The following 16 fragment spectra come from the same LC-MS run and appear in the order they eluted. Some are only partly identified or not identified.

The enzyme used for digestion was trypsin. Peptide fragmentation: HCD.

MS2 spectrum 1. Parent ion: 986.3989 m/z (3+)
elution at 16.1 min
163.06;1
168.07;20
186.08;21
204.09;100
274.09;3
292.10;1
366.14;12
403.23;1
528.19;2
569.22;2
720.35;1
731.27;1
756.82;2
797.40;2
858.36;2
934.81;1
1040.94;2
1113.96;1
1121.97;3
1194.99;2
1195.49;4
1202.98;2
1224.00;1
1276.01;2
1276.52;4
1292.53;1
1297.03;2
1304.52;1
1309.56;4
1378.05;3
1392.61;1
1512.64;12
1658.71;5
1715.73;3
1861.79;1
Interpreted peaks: nothing assigned
Possible identities: unidentified

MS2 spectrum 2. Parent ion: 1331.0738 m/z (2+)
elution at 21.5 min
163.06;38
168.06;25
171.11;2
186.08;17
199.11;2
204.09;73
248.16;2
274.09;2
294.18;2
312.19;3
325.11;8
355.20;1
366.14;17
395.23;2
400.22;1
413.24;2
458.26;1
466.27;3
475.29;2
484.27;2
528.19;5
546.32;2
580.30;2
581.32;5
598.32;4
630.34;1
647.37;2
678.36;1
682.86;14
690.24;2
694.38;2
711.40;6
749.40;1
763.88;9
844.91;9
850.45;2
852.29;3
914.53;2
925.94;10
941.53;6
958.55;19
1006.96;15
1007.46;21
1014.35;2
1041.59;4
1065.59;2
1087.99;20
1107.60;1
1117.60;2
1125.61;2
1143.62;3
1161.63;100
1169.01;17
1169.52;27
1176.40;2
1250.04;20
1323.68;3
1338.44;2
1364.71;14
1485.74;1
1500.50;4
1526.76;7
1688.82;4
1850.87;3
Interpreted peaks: y2 at 248.16; y4 at 475.29; y5 at 546.32; y6 at 647.37; b2 at 199.11; b3 at 312.19; b4 at 413.24; b5 at 484.27; b6 at 598.32; b7 at 711.40; y4-17 at 458.26; y6-17 at 630.34; b3-18 at 294.18; b4-18 at 395.23; b5-18 at 466.27; b6-18 at 580.30; b7-17 at 694.38; a2 at 171.11; HexNAc-2H2O oxonium at 168.06; HexNAc-H2O oxonium at 186.08; HexNAc oxonium at 204.09; HexHexNAc oxonium at 366.14; Hex2HexNAc oxonium at 528.19; Y1^2 at 581.32; Y2^2 at 682.86; Y3^2 at 763.88; Y4^2 at 844.91; Y5^2 at 925.94; Y0 at 958.55; Y1 at 1161.63; Y2 at 1364.71; Y3 at 1526.76; Y4 at 1688.82; Y5 at 1850.87; internal LTAN at 400.22
Possible identities:
1. TPLTANITK plus an N-glycan near 1703 Da; its composition is open [fairly confident]

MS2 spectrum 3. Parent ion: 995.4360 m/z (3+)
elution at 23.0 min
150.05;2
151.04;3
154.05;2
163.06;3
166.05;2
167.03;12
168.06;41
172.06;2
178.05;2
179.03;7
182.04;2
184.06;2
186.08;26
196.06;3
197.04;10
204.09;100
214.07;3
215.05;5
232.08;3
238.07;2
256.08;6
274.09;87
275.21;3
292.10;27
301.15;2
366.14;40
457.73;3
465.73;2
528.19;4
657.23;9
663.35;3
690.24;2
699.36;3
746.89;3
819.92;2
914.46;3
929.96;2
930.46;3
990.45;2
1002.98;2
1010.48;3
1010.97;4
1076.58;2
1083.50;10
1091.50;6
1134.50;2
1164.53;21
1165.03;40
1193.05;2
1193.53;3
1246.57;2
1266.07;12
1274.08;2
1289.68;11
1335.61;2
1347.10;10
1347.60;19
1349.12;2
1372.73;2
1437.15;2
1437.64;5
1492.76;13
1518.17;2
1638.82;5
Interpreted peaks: y2 at 275.21; y5 at 663.35; y9 at 1076.58; HexNAc-2H2O oxonium at 168.06; HexNAc-H2O oxonium at 186.08; HexNAc oxonium at 204.09; NeuAc-H2O oxonium at 274.09; NeuAc oxonium at 292.10; HexHexNAc oxonium at 366.14; Hex2HexNAc oxonium at 528.19; HexHexNAcNeuAc oxonium at 657.23; Y1^2 at 746.89; Y1+Fuc^2 at 819.92; Y4^2 at 1010.48; Y5^2 at 1091.50; Y0 at 1289.68; Y1 at 1492.76; Y1+Fuc at 1638.82; internal TAQ at 301.15; Y4^2+i at 1010.97
Possible identities:
1. N(HexNAc3Hex4Fuc1NeuAc1)VTAQIC(cam)IDKK [fairly confident]

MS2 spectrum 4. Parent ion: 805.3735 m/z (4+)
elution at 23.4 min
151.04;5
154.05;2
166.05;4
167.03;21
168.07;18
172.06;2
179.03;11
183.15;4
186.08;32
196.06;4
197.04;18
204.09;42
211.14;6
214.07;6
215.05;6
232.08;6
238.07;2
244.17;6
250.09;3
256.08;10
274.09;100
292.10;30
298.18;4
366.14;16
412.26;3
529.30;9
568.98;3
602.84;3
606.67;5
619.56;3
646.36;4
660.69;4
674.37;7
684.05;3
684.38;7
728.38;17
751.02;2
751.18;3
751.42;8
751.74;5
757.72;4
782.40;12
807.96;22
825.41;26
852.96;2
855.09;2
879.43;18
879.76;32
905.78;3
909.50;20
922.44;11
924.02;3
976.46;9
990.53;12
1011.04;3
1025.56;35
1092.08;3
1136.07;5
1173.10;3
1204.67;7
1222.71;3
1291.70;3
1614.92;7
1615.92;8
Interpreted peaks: y2 at 244.17; y4 at 412.26; y11 at 1204.67; y11^2 at 602.84; y12 at 1291.70; y12^2 at 646.36; y14^2 at 751.42; b2 at 211.14; y3-17 at 298.18; a2 at 183.15; HexNAc-2H2O oxonium at 168.07; HexNAc-H2O oxonium at 186.08; HexNAc oxonium at 204.09; NeuAc-H2O oxonium at 274.09; NeuAc oxonium at 292.10; HexHexNAc oxonium at 366.14; Y1^3 at 606.67; Y0^2 at 807.96; Y1^2 at 909.50; Y0 at 1614.92; Y0+i at 1615.92
Possible identities:
1. IPLSPEVTHTKPAPK and O-linked sugar of composition HexNAc2Hex2NeuAc3 (+1603.551 Da), position not fixed by the fragments [fairly confident]

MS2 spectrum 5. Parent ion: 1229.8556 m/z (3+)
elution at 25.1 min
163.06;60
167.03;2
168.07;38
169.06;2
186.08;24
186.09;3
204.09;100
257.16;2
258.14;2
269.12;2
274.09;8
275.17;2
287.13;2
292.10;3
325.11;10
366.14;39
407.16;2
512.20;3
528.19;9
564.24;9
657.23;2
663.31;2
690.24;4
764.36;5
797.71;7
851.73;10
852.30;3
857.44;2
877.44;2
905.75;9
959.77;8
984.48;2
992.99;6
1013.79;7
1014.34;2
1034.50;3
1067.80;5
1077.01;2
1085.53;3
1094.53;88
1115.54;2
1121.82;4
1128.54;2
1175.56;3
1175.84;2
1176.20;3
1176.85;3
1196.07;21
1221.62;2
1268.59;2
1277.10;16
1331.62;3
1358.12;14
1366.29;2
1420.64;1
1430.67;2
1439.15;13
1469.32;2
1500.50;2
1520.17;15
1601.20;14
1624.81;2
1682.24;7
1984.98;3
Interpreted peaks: y2 at 275.17; y4 at 564.24; y5 at 663.31; y6 at 764.36; y7 at 877.44; y9 at 1128.54; b2 at 186.09; b3 at 287.13; b9 at 857.44; b12 at 1221.62; y2-18 at 257.16; y2-17 at 258.14; b2-17 at 169.06; b3-18 at 269.12; HexNAc-2H2O oxonium at 168.07; HexNAc-H2O oxonium at 186.08; HexNAc oxonium at 204.09; HexHexNAc oxonium at 366.14; Hex2HexNAc oxonium at 528.19; Y2^3 at 797.71; Y3^3 at 851.73; Y4^3 at 905.75; Y5^3 at 959.77; Y0^2 at 992.99; Y1^2 at 1094.53; Y2^2 at 1196.07; Y3^2 at 1277.10; Y4^2 at 1358.12; Y5^2 at 1439.15; Y0 at 1984.98
Possible identities:
1. GQTAESLAVHNITVC(cam)EQK carrying about 1703 Da of N-glycan of unsettled composition [fairly confident]

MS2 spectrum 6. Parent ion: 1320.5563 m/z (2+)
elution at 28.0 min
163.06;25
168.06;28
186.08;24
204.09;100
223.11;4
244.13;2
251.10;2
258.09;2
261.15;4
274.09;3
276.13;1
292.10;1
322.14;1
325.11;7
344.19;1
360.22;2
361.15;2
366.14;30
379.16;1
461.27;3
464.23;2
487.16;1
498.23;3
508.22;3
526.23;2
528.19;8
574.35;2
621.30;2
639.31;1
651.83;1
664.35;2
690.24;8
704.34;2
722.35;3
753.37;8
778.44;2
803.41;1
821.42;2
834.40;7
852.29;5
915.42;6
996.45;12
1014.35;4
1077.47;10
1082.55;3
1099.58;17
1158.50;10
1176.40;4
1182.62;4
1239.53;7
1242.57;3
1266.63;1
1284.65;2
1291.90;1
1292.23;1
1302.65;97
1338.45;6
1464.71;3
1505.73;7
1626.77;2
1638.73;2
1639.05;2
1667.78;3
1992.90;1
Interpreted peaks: y2 at 261.15; y3 at 360.22; y4 at 461.27; y5 at 574.35; y7 at 778.44; b2 at 251.10; b3 at 322.14; b4 at 379.16; b5 at 526.23; b6 at 639.31; y2-17 at 244.13; b4-18 at 361.15; b5-18 at 508.22; b6-18 at 621.30; b7-18 at 722.35; b8-18 at 821.42; a2 at 223.11; a5 at 498.23; HexNAc-2H2O oxonium at 168.06; HexNAc-H2O oxonium at 186.08; HexNAc oxonium at 204.09; HexHexNAc oxonium at 366.14; Hex2HexNAc oxonium at 528.19; Y1^2 at 651.83; Y2^2 at 753.37; Y3^2 at 834.40; Y4^2 at 915.42; Y5^2 at 996.45; Y0 at 1099.58; Y1 at 1302.65; Y2 at 1505.73; Y3 at 1667.78; internal AGF at 276.13
Possible identities:
1. SYAGFLTVNK, glycosylated (about 1541 Da of glycan, composition uncertain) [fairly confident]

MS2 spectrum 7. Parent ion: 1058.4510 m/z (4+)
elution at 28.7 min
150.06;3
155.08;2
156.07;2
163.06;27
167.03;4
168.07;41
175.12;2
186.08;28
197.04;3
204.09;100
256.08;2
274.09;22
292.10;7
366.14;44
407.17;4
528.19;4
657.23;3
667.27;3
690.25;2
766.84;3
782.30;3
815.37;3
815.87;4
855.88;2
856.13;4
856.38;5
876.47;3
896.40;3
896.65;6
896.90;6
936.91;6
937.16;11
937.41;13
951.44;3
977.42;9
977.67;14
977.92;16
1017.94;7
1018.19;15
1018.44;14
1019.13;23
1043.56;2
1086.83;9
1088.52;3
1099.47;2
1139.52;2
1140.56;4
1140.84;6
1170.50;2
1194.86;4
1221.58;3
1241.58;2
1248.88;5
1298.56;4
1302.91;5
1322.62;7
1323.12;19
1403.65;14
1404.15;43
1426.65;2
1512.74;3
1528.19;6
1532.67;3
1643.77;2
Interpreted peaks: y6 at 667.27; y7 at 782.30; y10 at 1099.47; y11 at 1170.50; y13 at 1298.56; y15 at 1532.67; y15^2 at 766.84; HexNAc-2H2O oxonium at 168.07; HexNAc-H2O oxonium at 186.08; HexNAc oxonium at 204.09; HexHexNAc oxonium at 366.14; Hex2HexNAc oxonium at 528.19; Y2^4 at 815.37; Y3^4 at 855.88; Y4^4 at 896.40; Y5^4 at 936.91; Y0^3 at 951.44; Y1^3 at 1019.13; Y2^3 at 1086.83; Y3^3 at 1140.84; Y4^3 at 1194.86; Y5^3 at 1248.88; Y0^2 at 1426.65; Y1^2 at 1528.19; Y3^4+i at 856.13; Y3^4+2i at 856.38; Y4^4+i at 896.65; Y4^4+2i at 896.90; Y5^4+i at 937.16; Y5^4+2i at 937.41
Possible identities:
1. LPNNHSTASPLGMPHGAAAFVDTC(cam)SGDK plus an N-glycan near 1378 Da; its composition is open [fairly confident]

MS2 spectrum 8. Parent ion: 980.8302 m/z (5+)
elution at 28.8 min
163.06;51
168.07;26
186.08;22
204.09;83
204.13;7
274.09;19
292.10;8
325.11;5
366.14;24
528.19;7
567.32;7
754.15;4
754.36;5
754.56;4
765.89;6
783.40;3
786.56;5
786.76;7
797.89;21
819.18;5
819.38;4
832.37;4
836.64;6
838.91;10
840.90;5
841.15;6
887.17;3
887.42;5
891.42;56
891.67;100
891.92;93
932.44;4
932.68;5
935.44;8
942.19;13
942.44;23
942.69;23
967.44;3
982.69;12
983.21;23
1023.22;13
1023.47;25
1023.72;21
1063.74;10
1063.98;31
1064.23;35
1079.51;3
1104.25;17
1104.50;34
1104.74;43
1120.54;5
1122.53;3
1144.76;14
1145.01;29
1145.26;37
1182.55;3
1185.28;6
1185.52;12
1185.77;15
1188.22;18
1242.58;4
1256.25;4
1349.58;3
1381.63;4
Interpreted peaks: y2 at 204.13; y9 at 1079.51; b5 at 567.32; b7 at 783.40; b15^2 at 838.91; b16-17^2 at 887.42; HexNAc-2H2O oxonium at 168.07; HexNAc-H2O oxonium at 186.08; HexNAc oxonium at 204.09; HexHexNAc oxonium at 366.14; Hex2HexNAc oxonium at 528.19; Y1^4 at 891.42; Y2^4 at 942.19; Y4^4 at 1023.22; Y5^4 at 1063.74; Y0^3 at 1120.54; Y1^3 at 1188.22; Y1^4+i at 891.67; Y1^4+2i at 891.92; Y2^4+i at 942.44; Y2^4+2i at 942.69; Y4^4+i at 1023.47; Y4^4+2i at 1023.72; Y5^4+i at 1063.98; Y5^4+2i at 1064.23
Possible identities:
1. VVRPDSELGERPPEDNQSFQYDHEAFLGK carrying about 1541 Da of N-glycan of unsettled composition [fairly confident]

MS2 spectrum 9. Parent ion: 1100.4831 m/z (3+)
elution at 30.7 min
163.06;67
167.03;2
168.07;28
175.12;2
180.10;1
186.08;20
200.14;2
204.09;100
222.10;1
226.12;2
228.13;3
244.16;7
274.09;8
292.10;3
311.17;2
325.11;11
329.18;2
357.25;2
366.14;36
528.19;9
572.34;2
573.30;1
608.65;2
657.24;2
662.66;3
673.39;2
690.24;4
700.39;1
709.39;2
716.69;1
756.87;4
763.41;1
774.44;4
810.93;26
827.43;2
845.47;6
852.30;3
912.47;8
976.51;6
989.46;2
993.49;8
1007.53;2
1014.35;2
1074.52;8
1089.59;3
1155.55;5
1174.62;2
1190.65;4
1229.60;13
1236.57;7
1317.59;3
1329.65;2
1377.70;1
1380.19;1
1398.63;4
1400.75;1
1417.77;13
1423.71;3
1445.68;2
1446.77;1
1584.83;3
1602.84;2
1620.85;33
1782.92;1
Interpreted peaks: y2 at 244.16; y3 at 357.25; y5 at 572.34; y6 at 673.39; y7 at 774.44; y8 at 845.47; y9 at 976.51; y10 at 1089.59; y11 at 1190.65; b2 at 228.13; b3 at 329.18; b5 at 573.30; b11 at 1174.62; b3-18 at 311.17; a2 at 200.14; HexNAc-2H2O oxonium at 168.07; HexNAc-H2O oxonium at 186.08; HexNAc oxonium at 204.09; NeuAc-H2O oxonium at 274.09; NeuAc oxonium at 292.10; HexHexNAc oxonium at 366.14; Hex2HexNAc oxonium at 528.19; Y2^3 at 608.65; HexHexNAcNeuAc oxonium at 657.24; Y3^3 at 662.66; Y0^2 at 709.39; Y4^3 at 716.69; Y1^2 at 810.93; Y2^2 at 912.47; Y3^2 at 993.49; Y4^2 at 1074.52; Y5^2 at 1155.55; Y0 at 1417.77; Y1 at 1620.85
Possible identities:
1. NLTLMATTSQLPK, glycosylated (about 1882 Da of glycan, composition uncertain) [fairly confident]

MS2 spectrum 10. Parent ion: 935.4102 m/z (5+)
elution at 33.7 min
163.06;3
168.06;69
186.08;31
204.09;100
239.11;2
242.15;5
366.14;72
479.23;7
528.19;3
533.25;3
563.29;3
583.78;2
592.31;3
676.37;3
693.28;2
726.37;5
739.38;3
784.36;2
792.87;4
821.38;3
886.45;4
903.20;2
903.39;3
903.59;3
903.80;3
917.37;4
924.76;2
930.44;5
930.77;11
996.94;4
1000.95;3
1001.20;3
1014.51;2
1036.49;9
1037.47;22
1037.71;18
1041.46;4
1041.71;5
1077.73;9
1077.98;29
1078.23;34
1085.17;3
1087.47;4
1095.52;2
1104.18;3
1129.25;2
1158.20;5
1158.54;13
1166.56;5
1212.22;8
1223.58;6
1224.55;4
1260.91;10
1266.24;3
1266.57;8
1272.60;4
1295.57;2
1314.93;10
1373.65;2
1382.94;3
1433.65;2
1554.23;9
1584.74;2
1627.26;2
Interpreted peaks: y4 at 533.25; y5 at 693.28; y7 at 917.37; y9 at 1087.47; y11 at 1295.57; b2 at 242.15; HexNAc-2H2O oxonium at 168.06; HexNAc-H2O oxonium at 186.08; HexNAc oxonium at 204.09; HexHexNAc oxonium at 366.14; Hex2HexNAc oxonium at 528.19; Y1+Fuc^3 at 1085.17; Y2^3 at 1104.18; Y3^3 at 1158.20; Y4^3 at 1212.22; Y5^3 at 1266.24; Y1^2 at 1554.23; Y1+Fuc^2 at 1627.26; Y3^3+i at 1158.54; Y5^3+i at 1266.57
Possible identities:
1. IQGEEIVFHDLN(HexNAc4Hex5Fuc1)LTAHGISHC(cam)PTC(cam)R [fairly confident]

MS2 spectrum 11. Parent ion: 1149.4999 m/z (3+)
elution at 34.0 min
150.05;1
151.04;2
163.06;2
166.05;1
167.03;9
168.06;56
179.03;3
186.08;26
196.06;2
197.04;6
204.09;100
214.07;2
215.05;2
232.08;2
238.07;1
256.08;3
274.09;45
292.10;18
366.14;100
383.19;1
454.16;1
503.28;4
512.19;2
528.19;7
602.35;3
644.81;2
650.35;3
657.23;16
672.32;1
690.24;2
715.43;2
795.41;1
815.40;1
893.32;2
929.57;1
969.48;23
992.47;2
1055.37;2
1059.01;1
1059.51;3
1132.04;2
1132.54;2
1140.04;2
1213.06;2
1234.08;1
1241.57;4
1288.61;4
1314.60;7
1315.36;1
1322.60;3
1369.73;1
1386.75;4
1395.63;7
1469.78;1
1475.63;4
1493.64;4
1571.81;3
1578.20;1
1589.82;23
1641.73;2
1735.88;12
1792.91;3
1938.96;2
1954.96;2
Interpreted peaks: y4 at 503.28; y5 at 602.35; y6 at 715.43; y8 at 929.57; b6 at 672.32; HexNAc-2H2O oxonium at 168.06; HexNAc-H2O oxonium at 186.08; HexNAc oxonium at 204.09; NeuAc-H2O oxonium at 274.09; NeuAc oxonium at 292.10; HexHexNAc oxonium at 366.14; HexHexNAcFuc oxonium at 512.19; Hex2HexNAc oxonium at 528.19; HexHexNAcNeuAc oxonium at 657.23; Y1^2 at 795.41; Y4^2 at 1059.01; Y5^2 at 1140.04; Y0 at 1386.75; Y1 at 1589.82; Y1+Fuc at 1735.88; Y2 at 1792.91; Y2+Fuc at 1938.96; Y3 at 1954.96; Y4^2+i at 1059.51
Possible identities:
1. EVN(HexNAc4Hex5Fuc1NeuAc1)DTLLVNELK [fairly confident]

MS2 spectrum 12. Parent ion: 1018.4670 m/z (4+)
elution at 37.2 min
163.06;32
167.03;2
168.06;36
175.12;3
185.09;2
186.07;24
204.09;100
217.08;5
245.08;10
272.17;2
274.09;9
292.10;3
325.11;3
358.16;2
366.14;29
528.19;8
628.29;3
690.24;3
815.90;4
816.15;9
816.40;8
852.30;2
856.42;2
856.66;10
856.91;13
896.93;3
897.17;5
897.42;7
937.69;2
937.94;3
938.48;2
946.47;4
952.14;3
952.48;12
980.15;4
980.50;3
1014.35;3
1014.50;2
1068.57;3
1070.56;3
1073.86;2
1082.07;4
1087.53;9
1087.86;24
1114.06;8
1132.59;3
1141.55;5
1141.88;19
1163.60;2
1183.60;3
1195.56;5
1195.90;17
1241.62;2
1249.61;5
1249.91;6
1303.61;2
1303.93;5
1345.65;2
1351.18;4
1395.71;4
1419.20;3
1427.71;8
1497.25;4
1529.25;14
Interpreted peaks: y1 at 175.12; y2 at 272.17; y7 at 946.47; y18^2 at 1070.56; y19^2 at 1114.06; y20^2 at 1163.60; b2 at 245.08; b3 at 358.16; b6 at 628.29; y9-64 at 1068.57; y10-64 at 1183.60; y19-64^2 at 1082.07; b12-17 at 1249.61; b17-17^2 at 896.93; a2 at 217.08; HexNAc-2H2O oxonium at 168.06; HexNAc-H2O oxonium at 186.07; HexNAc oxonium at 204.09; HexHexNAc oxonium at 366.14; Hex2HexNAc oxonium at 528.19; Y2^4 at 815.90; Y3^4 at 856.42; Y0^3 at 952.14; Y2^3 at 1087.53; Y3^3 at 1141.55; Y4^3 at 1195.56; Y0^2 at 1427.71; Y1^2 at 1529.25; Y2^4+i at 816.15; Y2^4+2i at 816.40; Y2^3+i at 1087.86; Y3^3+i at 1141.88; Y4^3+i at 1195.90
Possible identities:
1. DEIGNVSTSHLLILDDSVEM(ox)EIRPR plus an N-glycan near 1216 Da; its composition is open [fairly confident]

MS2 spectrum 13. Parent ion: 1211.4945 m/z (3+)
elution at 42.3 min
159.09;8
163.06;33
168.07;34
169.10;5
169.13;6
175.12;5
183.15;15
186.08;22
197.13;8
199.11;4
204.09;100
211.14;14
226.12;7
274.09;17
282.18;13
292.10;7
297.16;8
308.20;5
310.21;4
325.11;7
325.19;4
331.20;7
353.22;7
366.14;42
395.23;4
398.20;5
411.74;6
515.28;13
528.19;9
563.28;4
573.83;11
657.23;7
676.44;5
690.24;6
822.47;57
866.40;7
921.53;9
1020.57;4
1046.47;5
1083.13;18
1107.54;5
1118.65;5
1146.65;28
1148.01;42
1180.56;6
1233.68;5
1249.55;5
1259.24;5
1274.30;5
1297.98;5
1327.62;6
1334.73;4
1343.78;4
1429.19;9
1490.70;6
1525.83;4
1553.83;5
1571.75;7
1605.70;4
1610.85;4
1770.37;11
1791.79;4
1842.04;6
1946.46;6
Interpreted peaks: nothing assigned
Possible identities: no confident match

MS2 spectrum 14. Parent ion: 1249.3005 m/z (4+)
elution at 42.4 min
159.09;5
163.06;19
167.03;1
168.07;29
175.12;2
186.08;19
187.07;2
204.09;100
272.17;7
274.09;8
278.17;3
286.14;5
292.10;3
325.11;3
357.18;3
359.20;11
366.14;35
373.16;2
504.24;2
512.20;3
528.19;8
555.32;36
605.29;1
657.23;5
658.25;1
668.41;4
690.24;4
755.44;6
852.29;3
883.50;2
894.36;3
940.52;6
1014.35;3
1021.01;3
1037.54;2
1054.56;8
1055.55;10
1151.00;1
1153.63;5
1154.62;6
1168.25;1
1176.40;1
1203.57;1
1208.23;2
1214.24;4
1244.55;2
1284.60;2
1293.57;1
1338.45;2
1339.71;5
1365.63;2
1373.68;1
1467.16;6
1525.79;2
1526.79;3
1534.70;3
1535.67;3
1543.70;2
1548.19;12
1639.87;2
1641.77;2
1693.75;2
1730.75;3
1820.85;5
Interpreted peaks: nothing assigned
Possible identities: no reliable match

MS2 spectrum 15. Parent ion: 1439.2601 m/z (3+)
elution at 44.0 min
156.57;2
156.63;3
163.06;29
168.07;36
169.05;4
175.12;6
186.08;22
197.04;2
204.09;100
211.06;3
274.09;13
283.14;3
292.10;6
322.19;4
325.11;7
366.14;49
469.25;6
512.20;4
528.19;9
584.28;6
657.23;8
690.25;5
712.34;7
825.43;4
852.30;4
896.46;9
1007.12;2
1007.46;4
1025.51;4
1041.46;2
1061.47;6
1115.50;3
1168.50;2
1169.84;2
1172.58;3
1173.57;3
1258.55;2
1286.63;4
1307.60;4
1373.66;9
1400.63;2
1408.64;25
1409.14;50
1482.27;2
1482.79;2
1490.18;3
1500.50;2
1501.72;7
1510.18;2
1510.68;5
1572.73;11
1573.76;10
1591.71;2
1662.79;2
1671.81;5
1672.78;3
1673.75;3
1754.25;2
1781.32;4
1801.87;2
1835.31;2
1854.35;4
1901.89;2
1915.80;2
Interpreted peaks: y1 at 175.12; y2 at 322.19; y3 at 469.25; y4 at 584.28; y5 at 712.34; y6 at 825.43; y7 at 896.46; y8 at 1025.51; y9 at 1172.58; y10 at 1286.63; y11 at 1373.66; y12 at 1501.72; y13 at 1572.73; y14 at 1671.81; b9 at 1041.46; b17 at 1901.89; a2 at 283.14; HexNAc-2H2O oxonium at 168.07; HexNAc-H2O oxonium at 186.08; HexNAc oxonium at 204.09; HexHexNAc oxonium at 366.14; Hex2HexNAc oxonium at 528.19; Y2^3 at 1007.12; Y1^2 at 1408.64; Y2^2 at 1510.18; Y2^3+i at 1007.46; Y1^2+i at 1409.14; Y2^2+i at 1510.68
Possible identities:
1. FYATNDTEVAQSNFEALQDFFR with an N-glycan of about 1703 Da, composition not settled [fairly confident]

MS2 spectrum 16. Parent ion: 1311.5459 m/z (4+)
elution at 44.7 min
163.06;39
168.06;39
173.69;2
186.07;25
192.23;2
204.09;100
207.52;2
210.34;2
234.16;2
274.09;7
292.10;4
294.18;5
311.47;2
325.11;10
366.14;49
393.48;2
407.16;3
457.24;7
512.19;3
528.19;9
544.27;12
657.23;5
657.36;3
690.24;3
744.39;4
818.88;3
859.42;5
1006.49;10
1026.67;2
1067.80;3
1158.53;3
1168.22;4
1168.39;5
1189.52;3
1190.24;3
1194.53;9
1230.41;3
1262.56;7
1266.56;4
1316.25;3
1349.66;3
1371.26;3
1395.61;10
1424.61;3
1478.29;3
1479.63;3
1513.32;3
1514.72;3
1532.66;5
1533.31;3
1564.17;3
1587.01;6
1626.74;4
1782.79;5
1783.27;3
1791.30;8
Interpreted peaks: y2 at 294.18; y3 at 457.24; y4 at 544.27; y5 at 657.36; y6 at 744.39; y7 at 859.42; y8 at 1006.49; y10 at 1266.56; y11 at 1395.61; y13^2 at 818.88; y22-17^2 at 1262.56; b12-18 at 1194.53; HexNAc-2H2O oxonium at 168.06; HexNAc-H2O oxonium at 186.07; HexNAc oxonium at 204.09; HexHexNAc oxonium at 366.14; Hex2HexNAc oxonium at 528.19; Y3^3 at 1316.25; Y1^2 at 1791.30
Possible identities:
1. DSLNSSHPISSSVQSSEQIEEMFDSLSYFK with an N-glycan of about 1865 Da, composition not settled [fairly confident]